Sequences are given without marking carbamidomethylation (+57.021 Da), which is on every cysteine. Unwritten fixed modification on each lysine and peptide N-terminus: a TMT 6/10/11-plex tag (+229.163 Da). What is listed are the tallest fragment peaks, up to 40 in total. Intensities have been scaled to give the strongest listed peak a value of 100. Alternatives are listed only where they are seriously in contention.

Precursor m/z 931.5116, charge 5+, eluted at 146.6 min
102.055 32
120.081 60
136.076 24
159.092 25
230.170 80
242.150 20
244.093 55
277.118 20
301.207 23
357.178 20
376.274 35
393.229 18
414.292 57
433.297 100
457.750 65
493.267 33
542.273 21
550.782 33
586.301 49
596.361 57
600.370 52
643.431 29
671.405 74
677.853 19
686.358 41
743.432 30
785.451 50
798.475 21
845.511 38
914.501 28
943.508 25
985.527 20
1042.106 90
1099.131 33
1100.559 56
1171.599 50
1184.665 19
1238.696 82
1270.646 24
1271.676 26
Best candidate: AIWANEADAVTLDAGLVFEAGLNPYNLKPVVAEFYGK (99%)
Modified residues: only the fixed ones; Precursor error: +1.7 ppm; Matched intensity: 78%; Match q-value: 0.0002; Order taken from the database: T11-L22, P24-L27, P29-V31, A32-E33
Peak annotations: 102.055 -> immonium E; 120.081 -> immonium F; 136.076 -> immonium Y; 159.092 -> immonium W; 230.170 -> cleaved tag; 242.150 -> int AGL; 244.093 -> int NE; 277.118 -> int FE; 301.207 -> b1; 357.178 -> int ADAV; 376.274 -> y1; 414.292 -> b2; 433.297 -> y2; 596.361 -> y3; 600.370 -> b3; 671.405 -> b4; 743.432 -> y4; 785.451 -> b5; 798.475 -> y10(2+); 845.511 -> int PYNLK; 914.501 -> b6; 943.508 -> y6; 985.527 -> b7; 1042.106 -> y14(2+); 1099.131 -> y15(2+); 1100.559 -> b8; 1171.599 -> b9; 1238.696 -> y9; 1270.646 -> b10

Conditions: Source organism: Canis lupus familiaris. Recorded for this sample: material: blood plasma. Protease for the digest: trypsin. Instrument used: Q Exactive Plus.